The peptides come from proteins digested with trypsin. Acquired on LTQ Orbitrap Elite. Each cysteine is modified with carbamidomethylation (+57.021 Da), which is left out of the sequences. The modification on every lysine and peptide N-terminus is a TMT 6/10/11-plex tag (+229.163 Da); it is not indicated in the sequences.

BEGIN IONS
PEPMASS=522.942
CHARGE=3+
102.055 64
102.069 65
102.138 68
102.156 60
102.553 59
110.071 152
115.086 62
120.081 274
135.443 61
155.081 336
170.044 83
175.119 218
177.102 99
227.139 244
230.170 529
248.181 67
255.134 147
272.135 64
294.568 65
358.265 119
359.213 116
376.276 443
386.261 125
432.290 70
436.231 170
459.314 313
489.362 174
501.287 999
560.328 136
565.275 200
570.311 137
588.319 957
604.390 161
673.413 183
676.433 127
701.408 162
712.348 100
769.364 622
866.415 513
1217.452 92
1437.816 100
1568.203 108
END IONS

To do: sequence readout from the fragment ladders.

Precursor neutral mass is 1565.804 Da (m/z 522.942, charge state 3+).

y series, read from the C-terminus, starting from water plus a proton (19.018):
y1 175.119: +156.101 = R
y3 436.231: +261.112 = a gap consistent with F + N
y4 565.275: +129.044 = E
y5 712.348: +147.073 = F
y6 769.364: +57.016 = G
y7 866.415: +97.051 = P
Interval from the last y ion to the full peptide (MH+): 700.40 = residues left unassigned

b ions: N-terminus first, starting mass one proton (1.007):
b 386.261: +385.254 = a gap consistent with R, or G + V, after taking off the terminal +229.16
b 501.287: +115.026 = D
b 588.319: +87.032 = S
b 701.408: +113.089 = L/I

What the steps support is <gap 385.254>DSLPGFE<gap 261.112>R; they leave the rest open. L = Leu or Ile.

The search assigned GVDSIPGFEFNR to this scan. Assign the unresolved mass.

[+229.1629]-GV accounts for the 385.254 gap (calc. 385.253).
FN accounts for the 261.112 gap (calc. 261.111).
Total: 1565.804 Da calculated, 1565.804 Da from the precursor.

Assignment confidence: very high
Ions assigned: 102.055 -> imm. E; 120.081 -> imm. F; 155.081 -> int(PG); 175.119 -> y1; 230.170 -> tag ion; 272.135 -> y2-17; 358.265 -> a2; 386.261 -> b2; 436.231 -> y3; 501.287 -> b3; 560.328 -> a4; 565.275 -> y4; 570.311 -> b4-18; 588.319 -> b4; 673.413 -> a5; 701.408 -> b5; 712.348 -> y5; 769.364 -> y6; 866.415 -> y7